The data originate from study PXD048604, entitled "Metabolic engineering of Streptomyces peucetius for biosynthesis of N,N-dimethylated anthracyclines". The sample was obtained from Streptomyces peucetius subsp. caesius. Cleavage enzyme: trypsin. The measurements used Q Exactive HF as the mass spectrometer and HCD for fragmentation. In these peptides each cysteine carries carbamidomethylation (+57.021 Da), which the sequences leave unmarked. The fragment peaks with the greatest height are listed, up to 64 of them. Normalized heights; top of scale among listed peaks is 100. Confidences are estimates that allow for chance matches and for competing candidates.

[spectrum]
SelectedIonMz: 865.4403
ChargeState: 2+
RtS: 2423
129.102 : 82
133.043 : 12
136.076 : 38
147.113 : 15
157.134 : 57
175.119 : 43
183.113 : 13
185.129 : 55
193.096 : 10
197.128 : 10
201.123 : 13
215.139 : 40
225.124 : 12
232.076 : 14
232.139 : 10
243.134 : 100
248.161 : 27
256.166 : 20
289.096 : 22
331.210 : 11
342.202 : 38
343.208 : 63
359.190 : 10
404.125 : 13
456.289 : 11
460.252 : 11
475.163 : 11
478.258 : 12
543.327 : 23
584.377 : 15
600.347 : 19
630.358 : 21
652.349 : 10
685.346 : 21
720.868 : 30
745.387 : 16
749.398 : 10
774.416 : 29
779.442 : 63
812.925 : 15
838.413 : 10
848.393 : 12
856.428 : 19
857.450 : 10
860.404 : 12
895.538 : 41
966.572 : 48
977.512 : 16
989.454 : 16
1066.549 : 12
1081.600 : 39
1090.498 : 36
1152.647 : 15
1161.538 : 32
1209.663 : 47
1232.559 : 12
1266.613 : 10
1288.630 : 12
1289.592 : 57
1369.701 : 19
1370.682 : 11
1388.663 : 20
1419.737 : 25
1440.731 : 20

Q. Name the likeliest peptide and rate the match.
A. IEVVGAATEDDAVEVGR, confident, 99%

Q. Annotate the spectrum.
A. y1 175.119, y2 232.139, y3 331.210, y4 460.252, y6 630.358, y7 745.387, y8 860.404, y9 989.454, y10 1090.498, y11 1161.538, y13 1289.592, y14 1388.663, b2 243.134, b3 342.202, b2-H2O 225.124, a2 215.139, p-H2O(2+) 856.428, VVG internal 256.166